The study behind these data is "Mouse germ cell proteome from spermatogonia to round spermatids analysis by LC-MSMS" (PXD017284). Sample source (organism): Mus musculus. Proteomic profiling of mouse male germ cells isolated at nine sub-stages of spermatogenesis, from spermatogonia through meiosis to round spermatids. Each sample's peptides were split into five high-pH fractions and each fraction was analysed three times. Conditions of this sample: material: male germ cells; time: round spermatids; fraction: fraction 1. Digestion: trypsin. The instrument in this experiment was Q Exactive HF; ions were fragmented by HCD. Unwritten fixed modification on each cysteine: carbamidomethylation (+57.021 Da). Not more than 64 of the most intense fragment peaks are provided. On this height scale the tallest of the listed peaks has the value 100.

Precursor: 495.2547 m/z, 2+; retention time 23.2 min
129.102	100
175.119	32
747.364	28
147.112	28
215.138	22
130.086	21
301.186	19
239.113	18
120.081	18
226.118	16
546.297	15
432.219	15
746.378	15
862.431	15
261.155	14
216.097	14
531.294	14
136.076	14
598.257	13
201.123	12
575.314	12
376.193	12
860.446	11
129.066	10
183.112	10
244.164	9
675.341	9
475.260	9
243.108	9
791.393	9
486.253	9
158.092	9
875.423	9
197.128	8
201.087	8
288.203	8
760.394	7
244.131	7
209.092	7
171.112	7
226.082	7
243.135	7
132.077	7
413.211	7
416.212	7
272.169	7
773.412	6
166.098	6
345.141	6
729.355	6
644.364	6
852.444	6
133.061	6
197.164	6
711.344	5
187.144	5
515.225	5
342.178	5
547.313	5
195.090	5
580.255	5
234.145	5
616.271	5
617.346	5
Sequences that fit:
#1 HTEFTLNK	0.99
Formula: C44H68N12O14; Error: -3.0 ppm; Organism: Mus musculus; Residues the ladder does not order: E3-F4
Peak identities: immonium F at 120.081 | y1-18 at 129.102 | y1-17 at 130.086 | y1 at 147.112 | b2 at 239.113 | y2-17 at 244.131 | y2 at 261.155 | precursor-18^2+ at 486.253 | b4 at 515.225 | b5-18 at 598.257 | b5 at 616.271 | b6-18 at 711.344 | b6 at 729.355 | y7 at 852.444
Looks chimeric with: ELAEAVSGGR (2+), giving y1 at 175.119 | b2 at 243.135 | y4 at 376.193 | y5 at 475.260 | y6 at 546.297 | y7 at 675.341 | y8 at 746.378